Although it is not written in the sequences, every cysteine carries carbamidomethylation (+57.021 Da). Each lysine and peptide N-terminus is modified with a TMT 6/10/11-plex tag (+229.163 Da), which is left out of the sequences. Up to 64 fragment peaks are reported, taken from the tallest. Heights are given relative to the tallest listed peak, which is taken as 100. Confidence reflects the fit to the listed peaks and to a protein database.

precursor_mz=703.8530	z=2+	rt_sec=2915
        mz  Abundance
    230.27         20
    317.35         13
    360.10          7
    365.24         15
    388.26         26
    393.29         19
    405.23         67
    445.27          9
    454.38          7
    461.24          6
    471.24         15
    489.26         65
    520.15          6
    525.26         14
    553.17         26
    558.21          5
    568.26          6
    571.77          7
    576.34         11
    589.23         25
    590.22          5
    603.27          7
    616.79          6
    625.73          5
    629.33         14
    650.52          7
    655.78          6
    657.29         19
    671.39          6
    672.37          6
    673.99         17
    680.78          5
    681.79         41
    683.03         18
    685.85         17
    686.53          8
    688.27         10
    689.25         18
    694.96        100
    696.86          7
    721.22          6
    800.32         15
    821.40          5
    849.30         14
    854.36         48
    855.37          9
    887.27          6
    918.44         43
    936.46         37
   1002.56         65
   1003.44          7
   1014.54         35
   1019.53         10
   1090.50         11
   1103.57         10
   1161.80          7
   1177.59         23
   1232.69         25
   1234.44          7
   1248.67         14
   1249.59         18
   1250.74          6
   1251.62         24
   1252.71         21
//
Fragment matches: y3 405.23, y4 520.15, y7 821.40, y8 918.44, y9 1019.53, y10 1090.50, b1 317.35, b2 388.26, b3 489.26, b6 800.32, b8 1002.56, b9 1103.57, b10 1232.69, y5-H2O 589.23, y6-H2O 688.27, y6-NH3 689.25, b3-H2O 471.24, b4-H2O 568.26, a3 461.24, precursor-H2O++ 694.96, b8 M+1 1003.44
ID: SATPDVSDTQ(deam)R [secure, 99%]
Modified residues: deamidation on Q10
Precursor error: +1.9 ppm
Share of listed intensity explained: 47%
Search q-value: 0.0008
Observed mass: 1405.691 Da
Order taken from the database: D5-V6

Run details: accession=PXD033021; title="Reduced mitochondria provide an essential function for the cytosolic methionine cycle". Source organism: Paratrimastix pyriformis. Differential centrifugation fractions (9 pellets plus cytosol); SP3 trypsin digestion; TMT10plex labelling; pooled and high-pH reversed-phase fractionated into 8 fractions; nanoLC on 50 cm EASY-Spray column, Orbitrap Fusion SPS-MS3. Sample details: material: cells; tmt channels: differential centrifugation subcellular fractions (LOPIT). Protease: trypsin. Spectra from Orbitrap Fusion, fragmentation method CID. Fragment tolerance: 0.5 m/z.